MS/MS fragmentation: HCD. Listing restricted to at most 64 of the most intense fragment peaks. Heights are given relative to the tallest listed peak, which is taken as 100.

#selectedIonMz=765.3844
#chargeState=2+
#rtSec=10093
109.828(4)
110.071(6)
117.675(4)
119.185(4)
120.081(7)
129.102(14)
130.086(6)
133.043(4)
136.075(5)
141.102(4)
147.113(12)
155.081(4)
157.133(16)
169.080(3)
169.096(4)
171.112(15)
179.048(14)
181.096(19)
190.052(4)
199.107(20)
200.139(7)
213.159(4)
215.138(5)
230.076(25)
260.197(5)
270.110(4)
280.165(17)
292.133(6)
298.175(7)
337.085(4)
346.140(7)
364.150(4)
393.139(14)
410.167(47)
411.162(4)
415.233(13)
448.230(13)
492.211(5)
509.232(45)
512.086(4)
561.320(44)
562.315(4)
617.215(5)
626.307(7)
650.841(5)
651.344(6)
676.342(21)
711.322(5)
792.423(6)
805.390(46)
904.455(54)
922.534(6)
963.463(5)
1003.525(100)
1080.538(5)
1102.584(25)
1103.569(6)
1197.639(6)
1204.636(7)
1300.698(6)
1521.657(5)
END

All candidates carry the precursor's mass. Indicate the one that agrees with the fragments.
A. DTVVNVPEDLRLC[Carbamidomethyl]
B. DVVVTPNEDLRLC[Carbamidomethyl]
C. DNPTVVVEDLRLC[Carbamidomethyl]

(C)

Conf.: very high
Fragment ions: y1 +C[Carbamidomethyl] = 179.05, y2 +L = 292.13, y3 +R = 448.23, y4 +L = 561.32, y5 +D = 676.34, y6 +E = 805.39, y7 +V = 904.46, y8 +V = 1003.53, y9 +V = 1102.58, y11 +PT = 1300.70, y11^2 = 650.84, b2 +DN = 230.08, b6 = 626.31, b4-H2O = 410.17, b5-H2O = 509.23, internal PT-CO = 171.11, internal PT-H2O = 181.10, internal PT = 199.11, internal PTV-H2O = 280.17, internal PTV = 298.18, imm C(cam) = 133.04, y11^2 13C = 651.34